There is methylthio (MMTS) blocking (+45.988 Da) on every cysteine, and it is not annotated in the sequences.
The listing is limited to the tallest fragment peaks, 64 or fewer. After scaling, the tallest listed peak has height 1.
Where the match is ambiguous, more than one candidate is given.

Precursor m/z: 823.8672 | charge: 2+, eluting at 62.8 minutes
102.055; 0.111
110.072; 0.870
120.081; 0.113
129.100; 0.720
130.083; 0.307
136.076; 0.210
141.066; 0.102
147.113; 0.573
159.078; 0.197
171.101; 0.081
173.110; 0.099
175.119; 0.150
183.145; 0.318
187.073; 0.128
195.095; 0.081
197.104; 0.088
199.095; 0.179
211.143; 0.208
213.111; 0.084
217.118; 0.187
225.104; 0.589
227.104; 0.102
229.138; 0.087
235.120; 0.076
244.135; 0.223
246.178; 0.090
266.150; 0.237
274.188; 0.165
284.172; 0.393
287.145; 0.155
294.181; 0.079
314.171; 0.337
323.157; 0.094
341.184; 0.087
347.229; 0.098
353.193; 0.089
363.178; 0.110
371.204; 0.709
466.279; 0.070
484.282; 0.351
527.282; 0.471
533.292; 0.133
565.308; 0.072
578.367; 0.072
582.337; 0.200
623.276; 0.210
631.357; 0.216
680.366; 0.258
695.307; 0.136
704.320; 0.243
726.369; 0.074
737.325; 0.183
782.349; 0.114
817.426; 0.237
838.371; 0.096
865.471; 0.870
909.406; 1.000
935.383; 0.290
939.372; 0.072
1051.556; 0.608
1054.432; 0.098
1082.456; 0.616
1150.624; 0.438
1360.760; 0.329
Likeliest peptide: GEGDNEDLHFADTVK
ID confidence: 99%
Modified residues: none
Formula: C69H103N19O28
Monoisotopic mass: 1645.7220 Da
Mass error: -1.3 ppm
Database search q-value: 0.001
Precursor neutral mass: 1645.720 Da
Order not shown by the fragments: G1-E2, G3-L8, A11-D12
Peak labels:
102.055; 0.111 (immonium E)
110.072; 0.870 (immonium H)
120.081; 0.113 (immonium F)
129.100; 0.720 (?)
130.083; 0.307 (?)
136.076; 0.210 (?)
141.066; 0.102 (?)
147.113; 0.573 (y(1))
159.078; 0.197 (a(2))
171.101; 0.081 (?)
173.110; 0.099 (?)
175.119; 0.150 (?)
183.145; 0.318 (?)
187.073; 0.128 (b(2))
195.095; 0.081 (?)
197.104; 0.088 (?)
199.095; 0.179 (?)
211.143; 0.208 (?)
213.111; 0.084 (?)
217.118; 0.187 (?)
225.104; 0.589 (?)
227.104; 0.102 (?)
229.138; 0.087 (?)
235.120; 0.076 (?)
244.135; 0.223 (?)
246.178; 0.090 (y(2))
266.150; 0.237 (?)
274.188; 0.165 (?)
284.172; 0.393 (?)
287.145; 0.155 (?)
294.181; 0.079 (?)
314.171; 0.337 (?)
323.157; 0.094 (?)
341.184; 0.087 (?)
347.229; 0.098 (y(3))
353.193; 0.089 (?)
363.178; 0.110 (?)
371.204; 0.709 (?)
466.279; 0.070 (?)
484.282; 0.351 (?)
527.282; 0.471 (?)
533.292; 0.133 (y(5))
565.308; 0.072 (?)
578.367; 0.072 (?)
582.337; 0.200 (?)
623.276; 0.210 (?)
631.357; 0.216 (?)
680.366; 0.258 (y(6))
695.307; 0.136 (?)
704.320; 0.243 (?)
726.369; 0.074 (?)
737.325; 0.183 (?)
782.349; 0.114 (?)
817.426; 0.237 (y(7))
838.371; 0.096 (?)
865.471; 0.870 (?)
909.406; 1.000 (?)
935.383; 0.290 (?)
939.372; 0.072 (?)
1051.556; 0.608 (?)
1054.432; 0.098 (?)
1082.456; 0.616 (?)
1150.624; 0.438 (?)
1360.760; 0.329 (?)

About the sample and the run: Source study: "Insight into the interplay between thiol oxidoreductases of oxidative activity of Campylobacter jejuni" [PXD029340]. Sample from Campylobacter jejuni subsp. jejuni 81116. Recorded for this sample: strain: 81116; genome: CP000814; material: cells; extract: periplasmic proteins (osmotic shock, TCA precipitation); medium: BHI with 5% fetal bovine serum; time: 16-18 h; setting: microaerobic, 37 °C. Digestion of the proteins employed trypsin. Instrument | Q Exactive.